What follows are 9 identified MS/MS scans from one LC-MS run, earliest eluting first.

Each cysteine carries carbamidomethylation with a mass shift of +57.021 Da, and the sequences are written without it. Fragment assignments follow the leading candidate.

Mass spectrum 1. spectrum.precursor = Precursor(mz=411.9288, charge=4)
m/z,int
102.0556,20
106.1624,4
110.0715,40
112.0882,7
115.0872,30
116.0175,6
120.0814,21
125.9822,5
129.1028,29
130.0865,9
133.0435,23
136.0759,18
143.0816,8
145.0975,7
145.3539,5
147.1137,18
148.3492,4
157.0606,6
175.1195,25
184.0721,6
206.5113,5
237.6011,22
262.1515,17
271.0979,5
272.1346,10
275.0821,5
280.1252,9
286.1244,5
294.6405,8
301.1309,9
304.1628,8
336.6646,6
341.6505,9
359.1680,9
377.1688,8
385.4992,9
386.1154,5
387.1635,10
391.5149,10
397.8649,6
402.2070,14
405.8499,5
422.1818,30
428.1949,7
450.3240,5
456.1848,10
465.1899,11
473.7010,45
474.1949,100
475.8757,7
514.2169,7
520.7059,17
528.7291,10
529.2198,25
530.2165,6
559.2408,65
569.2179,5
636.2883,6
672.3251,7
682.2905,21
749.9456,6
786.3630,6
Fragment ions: [(110.0715, "Imm-H"), (112.0882, "Imm-R-NH3"), (133.0435, "Imm-C(cam)"), (175.1195, "y1"), (237.6011, "b4 2+"), (262.1515, "y2"), (272.1346, "int DR"), (275.0821, "int CN"), (280.1252, "y4 2+"), (286.1244, "b5 2+"), (336.6646, "y5 2+"), (359.1680, "b3"), (387.1635, "int DRD"), (422.1818, "y3"), (456.1848, "b4-H2O"), (465.1899, "y7-NH3 2+"), (473.7010, "y7 2+"), (474.1949, "b4"), (528.7291, "y8-H2O 2+"), (529.2198, "y8-NH3 2+"), (559.2408, "y4"), (672.3251, "y5"), (786.3630, "y6")]
Top hit: SDRDPQCNLHCSR (firm, 99%)

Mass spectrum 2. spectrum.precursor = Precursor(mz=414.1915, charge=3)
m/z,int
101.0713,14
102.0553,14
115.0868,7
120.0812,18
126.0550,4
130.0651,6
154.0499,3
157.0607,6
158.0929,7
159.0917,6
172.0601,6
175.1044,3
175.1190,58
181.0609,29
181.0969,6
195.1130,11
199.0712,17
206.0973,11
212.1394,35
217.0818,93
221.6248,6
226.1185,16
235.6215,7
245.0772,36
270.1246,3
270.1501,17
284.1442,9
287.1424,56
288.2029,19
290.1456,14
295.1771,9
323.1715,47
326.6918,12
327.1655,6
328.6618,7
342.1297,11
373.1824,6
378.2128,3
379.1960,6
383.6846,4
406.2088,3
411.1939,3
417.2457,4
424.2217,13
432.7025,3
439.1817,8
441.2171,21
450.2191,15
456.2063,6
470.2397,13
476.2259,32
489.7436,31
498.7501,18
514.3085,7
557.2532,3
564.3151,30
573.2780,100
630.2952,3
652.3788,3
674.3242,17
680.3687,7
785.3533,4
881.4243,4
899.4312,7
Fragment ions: [(101.0713, "Imm-Q"), (102.0553, "Imm-E"), (158.0929, "y1-NH3"), (159.0917, "Imm-W"), (175.1190, "y1"), (195.1130, "int PP"), (217.0818, "a2"), (226.1185, "int PQ"), (245.0772, "b2"), (287.1424, "y4 2+"), (290.1456, "y2"), (323.1715, "int PPQ"), (327.1655, "int PQT"), (328.6618, "y5-H2O 2+"), (342.1297, "b3"), (424.2217, "int PPQT"), (439.1817, "b4"), (441.2171, "y7-H2O 2+"), (450.2191, "y7 2+"), (476.2259, "y3"), (489.7436, "y8-H2O 2+"), (498.7501, "y8 2+"), (573.2780, "y4"), (674.3242, "y5"), (785.3533, "y6-NH3"), (881.4243, "y7-H2O"), (899.4312, "y7")]
Top hit: DEPPQTPWDR (firm, 99%)

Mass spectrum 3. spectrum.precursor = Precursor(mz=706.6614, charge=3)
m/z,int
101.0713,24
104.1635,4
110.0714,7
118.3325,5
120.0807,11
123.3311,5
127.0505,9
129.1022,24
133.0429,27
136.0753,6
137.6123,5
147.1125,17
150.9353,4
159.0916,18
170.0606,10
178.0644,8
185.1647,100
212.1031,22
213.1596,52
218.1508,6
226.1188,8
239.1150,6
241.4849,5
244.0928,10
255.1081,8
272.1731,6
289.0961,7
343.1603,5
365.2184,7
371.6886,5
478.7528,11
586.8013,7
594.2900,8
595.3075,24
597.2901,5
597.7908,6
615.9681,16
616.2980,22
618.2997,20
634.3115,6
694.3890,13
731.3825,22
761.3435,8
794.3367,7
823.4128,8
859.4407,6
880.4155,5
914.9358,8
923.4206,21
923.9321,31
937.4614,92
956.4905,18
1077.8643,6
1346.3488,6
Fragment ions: [(101.0713, "Imm-Q"), (133.0429, "a1"), (159.0916, "Imm-W"), (272.1731, "y2"), (289.0961, "b2"), (478.7528, "y8 2+"), (618.2997, "y5"), (731.3825, "y6"), (859.4407, "y7"), (914.9358, "y15 2+"), (956.4905, "y8")]
Top hit: CQENGRWETPQISCVPR with an M+1 precursor (good, 90%)

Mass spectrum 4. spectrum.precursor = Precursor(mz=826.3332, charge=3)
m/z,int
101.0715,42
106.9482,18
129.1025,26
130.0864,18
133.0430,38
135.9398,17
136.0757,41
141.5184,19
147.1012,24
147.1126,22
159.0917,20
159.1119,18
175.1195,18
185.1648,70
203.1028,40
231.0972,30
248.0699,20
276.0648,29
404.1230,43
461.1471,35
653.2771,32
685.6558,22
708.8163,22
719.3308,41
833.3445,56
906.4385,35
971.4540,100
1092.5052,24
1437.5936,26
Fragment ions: [(101.0715, "Imm-Q"), (129.1025, "y1-H2O"), (130.0864, "y1-NH3"), (133.0430, "a1"), (136.0757, "Imm-Y"), (147.1126, "y1"), (159.0917, "Imm-W"), (248.0699, "a2"), (276.0648, "b2"), (404.1230, "b3"), (461.1471, "b4"), (833.3445, "y14 2+"), (971.4540, "y8")]
Top hit: CDQGWYGDACQYPTHCDLTK with an M+2 precursor (good, 90%)

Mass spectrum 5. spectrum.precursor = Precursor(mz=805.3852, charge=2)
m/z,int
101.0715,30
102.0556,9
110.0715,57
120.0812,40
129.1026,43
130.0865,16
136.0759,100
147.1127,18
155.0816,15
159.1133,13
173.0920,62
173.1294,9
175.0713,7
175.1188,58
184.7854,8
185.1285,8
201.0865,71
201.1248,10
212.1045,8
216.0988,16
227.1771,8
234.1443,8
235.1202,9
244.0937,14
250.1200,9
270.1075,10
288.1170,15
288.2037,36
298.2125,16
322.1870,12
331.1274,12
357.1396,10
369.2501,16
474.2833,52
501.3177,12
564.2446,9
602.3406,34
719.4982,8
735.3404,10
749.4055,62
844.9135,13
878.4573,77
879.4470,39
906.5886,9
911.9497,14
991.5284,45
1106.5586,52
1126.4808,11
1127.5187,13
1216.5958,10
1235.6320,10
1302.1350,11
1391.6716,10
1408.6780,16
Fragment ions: [(101.0715, "Imm-Q"), (102.0556, "Imm-E"), (120.0812, "Imm-F"), (173.0920, "a2"), (175.0713, "int SS"), (175.1188, "y1"), (201.0865, "b2"), (216.0988, "int SQ"), (244.0937, "int QD"), (270.1075, "b3-H2O"), (288.1170, "b3"), (288.2037, "y2"), (357.1396, "b4-H2O"), (474.2833, "y3"), (602.3406, "y4"), (749.4055, "y5"), (878.4573, "y6"), (991.5284, "y7"), (1106.5586, "y8"), (1216.5958, "y9-H2O"), (1391.6716, "y11-NH3"), (1408.6780, "y11")]
Top hit: AESSQDLEFQWLR with an M+1 precursor (firm, 99%)

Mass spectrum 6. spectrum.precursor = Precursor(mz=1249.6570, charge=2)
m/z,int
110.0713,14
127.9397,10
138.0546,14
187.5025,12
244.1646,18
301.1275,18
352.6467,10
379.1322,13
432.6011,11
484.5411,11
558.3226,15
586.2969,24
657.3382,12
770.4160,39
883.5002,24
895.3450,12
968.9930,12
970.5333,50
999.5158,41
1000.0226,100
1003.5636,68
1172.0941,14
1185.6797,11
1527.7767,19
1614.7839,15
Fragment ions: [(110.0713, "Imm-H"), (244.1646, "y2"), (301.1275, "b2"), (558.3226, "y5"), (586.2969, "b5"), (657.3382, "b6"), (770.4160, "b7"), (883.5002, "b8"), (970.5333, "b9"), (1527.7767, "y14"), (1614.7839, "y15")]
Top hit: HYTIAALLSPYSYSTTAVVTNPK with an M+1 precursor (good, 90%)

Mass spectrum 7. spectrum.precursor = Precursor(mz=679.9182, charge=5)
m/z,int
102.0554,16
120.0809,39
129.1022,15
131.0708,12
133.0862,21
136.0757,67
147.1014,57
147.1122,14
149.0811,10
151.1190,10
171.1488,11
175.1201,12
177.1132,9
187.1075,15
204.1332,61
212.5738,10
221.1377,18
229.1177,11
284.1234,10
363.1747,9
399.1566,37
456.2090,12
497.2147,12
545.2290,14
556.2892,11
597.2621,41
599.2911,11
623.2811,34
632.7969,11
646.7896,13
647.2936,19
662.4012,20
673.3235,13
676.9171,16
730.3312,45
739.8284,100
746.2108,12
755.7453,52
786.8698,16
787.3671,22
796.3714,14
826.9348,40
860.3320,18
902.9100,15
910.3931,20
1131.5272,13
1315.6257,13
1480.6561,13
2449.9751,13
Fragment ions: [(102.0554, "Imm-E"), (120.0809, "Imm-F"), (129.1022, "y1-H2O"), (147.1122, "y1"), (187.1075, "y2-NH3"), (204.1332, "y2"), (229.1177, "int DL"), (284.1234, "int PEG"), (399.1566, "b6 2+"), (597.2621, "b10 2+"), (623.2811, "y10 2+"), (646.7896, "b11 2+"), (647.2936, "b11 2+ iso1"), (730.3312, "y12 2+"), (739.8284, "b13 2+"), (786.8698, "y13 2+"), (787.3671, "b14-H2O 2+"), (796.3714, "b14 2+"), (902.9100, "b16-NH3 2+"), (910.3931, "b7"), (1131.5272, "y9")]
Top hit: DRNCHNLPEGVADLTEIDVNVQDHFWDGK with an M+2 precursor (good, 90%)

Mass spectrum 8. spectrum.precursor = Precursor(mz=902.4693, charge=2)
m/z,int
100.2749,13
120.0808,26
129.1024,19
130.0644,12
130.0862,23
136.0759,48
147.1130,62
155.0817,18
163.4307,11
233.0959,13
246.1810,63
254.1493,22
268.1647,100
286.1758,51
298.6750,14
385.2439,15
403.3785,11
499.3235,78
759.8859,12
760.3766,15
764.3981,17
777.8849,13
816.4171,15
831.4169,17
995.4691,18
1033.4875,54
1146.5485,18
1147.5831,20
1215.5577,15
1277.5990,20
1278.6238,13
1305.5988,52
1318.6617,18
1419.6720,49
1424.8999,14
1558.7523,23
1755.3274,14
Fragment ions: [(120.0808, "Imm-F"), (129.1024, "y1-H2O"), (130.0862, "y1-NH3"), (136.0759, "Imm-Y"), (147.1130, "y1"), (155.0817, "b2-H2O"), (246.1810, "y2"), (254.1493, "int PGV"), (268.1647, "b3-H2O"), (286.1758, "b3"), (385.2439, "b4"), (499.3235, "y5"), (759.8859, "y13 2+"), (816.4171, "y14 2+"), (995.4691, "b9"), (1033.4875, "y9"), (1305.5988, "b11"), (1419.6720, "y12"), (1558.7523, "b14")]
Top hit: ATLVCLISDFYPGVVK and a sodium ion in place of a proton (+21.982 Da), position not fixed by the fragments (good, 90%)

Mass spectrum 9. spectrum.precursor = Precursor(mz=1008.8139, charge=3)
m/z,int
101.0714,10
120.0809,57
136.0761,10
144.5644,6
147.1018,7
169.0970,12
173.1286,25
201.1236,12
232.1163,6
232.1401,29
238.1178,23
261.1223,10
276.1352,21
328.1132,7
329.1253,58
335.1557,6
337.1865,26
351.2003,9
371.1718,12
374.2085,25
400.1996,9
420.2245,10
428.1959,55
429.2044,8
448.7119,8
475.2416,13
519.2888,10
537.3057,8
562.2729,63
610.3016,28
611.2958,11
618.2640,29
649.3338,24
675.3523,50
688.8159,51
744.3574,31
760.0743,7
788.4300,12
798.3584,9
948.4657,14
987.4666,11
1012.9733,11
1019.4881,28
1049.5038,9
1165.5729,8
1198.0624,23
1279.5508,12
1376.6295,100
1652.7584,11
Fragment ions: [(101.0714, "Imm-Q"), (120.0809, "Imm-F"), (136.0761, "Imm-Y"), (169.0970, "int PA"), (173.1286, "a2"), (201.1236, "b2"), (232.1401, "y2"), (261.1223, "int PY"), (276.1352, "int FQ"), (328.1132, "int PDD"), (329.1253, "int PAC"), (351.2003, "b4-H2O"), (371.1718, "int PWS"), (374.2085, "int PYL"), (428.1959, "int PACV"), (475.2416, "y4"), (562.2729, "y5"), (610.3016, "b6-H2O"), (649.3338, "int PYLFQ"), (675.3523, "y6"), (688.8159, "y12 2+"), (788.4300, "y7"), (948.4657, "y8"), (1012.9733, "y17 2+"), (1049.5038, "y9"), (1198.0624, "y20 2+"), (1279.5508, "y11"), (1376.6295, "y12")]
Top hit: SIPACVPWSPYLFQPDDTCIISGWGR with an M+2 precursor (good, 90%)

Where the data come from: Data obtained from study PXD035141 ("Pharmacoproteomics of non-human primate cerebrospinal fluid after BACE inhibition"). In terms of species, the sample is from Macaca mulatta. The sample: material: cerebrospinal fluid. The proteins had been digested by trypsin. Spectra were recorded on Q Exactive using HCD fragmentation.